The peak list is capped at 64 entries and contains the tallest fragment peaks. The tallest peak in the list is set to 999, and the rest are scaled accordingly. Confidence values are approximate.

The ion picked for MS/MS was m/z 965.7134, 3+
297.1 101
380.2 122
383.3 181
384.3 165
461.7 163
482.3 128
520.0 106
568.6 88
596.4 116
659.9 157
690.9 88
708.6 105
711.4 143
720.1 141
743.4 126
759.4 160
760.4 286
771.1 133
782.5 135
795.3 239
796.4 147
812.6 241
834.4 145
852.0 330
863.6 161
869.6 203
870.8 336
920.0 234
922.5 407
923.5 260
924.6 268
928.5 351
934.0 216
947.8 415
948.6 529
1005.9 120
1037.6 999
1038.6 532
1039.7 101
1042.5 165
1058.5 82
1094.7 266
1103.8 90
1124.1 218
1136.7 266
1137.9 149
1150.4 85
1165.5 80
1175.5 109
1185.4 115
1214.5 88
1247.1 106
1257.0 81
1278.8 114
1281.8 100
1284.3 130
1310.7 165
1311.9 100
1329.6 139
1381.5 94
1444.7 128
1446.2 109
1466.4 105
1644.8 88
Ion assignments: y(3) +AHR at 383.3 | y(4) +V at 482.3 | y(5) +N at 596.4 | y(6) +Y at 759.4 | y(7) +Y at 922.5 | y(8) +D at 1037.6 | y(9) +V at 1136.7 | y(17)++ at 1042.5 | y(18)++ +Y at 1124.1 | y(21)++ +DEE at 1310.7 | b(9) at 1214.5 | b(10) +D at 1329.6 | b(11) +D at 1444.7 | b(18)++ at 1150.4 | b(20)++ +NV at 1257.0 | b(12)-H2O++ at 771.1 | y(7) isotope at 923.5 | y(8) isotope at 1038.6 | y(9) isotope at 1137.9
Best match: M(+15.99)KDEEYDD(+57.02)DDDNSNVDYYNVAHR
Match probability: 0.20
Competing matches: M(+15.99)KDEEYD(+57.02)DDDDNSNVDYYNVAHR - 0.20; M(+15.99)KDEEYDDD(+57.02)DDNSNVDYYNVAHR - 0.10; M(+15.99)KDEEYDDDD(+57.02)DNSNVDYYNVAHR - 0.10
Positional isomers that this scan does not fully resolve.

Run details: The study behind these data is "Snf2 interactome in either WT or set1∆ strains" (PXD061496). organism=Saccharomyces cerevisiae. Sample details: material: Snf2-GFP affinity purification; extract: GFP nanobody pull-down, in-gel trypsin digest. Protease used: trypsin. MS instrument: Orbitrap Fusion. Fragments were measured at unit resolution, so match them within 0.5 m/z.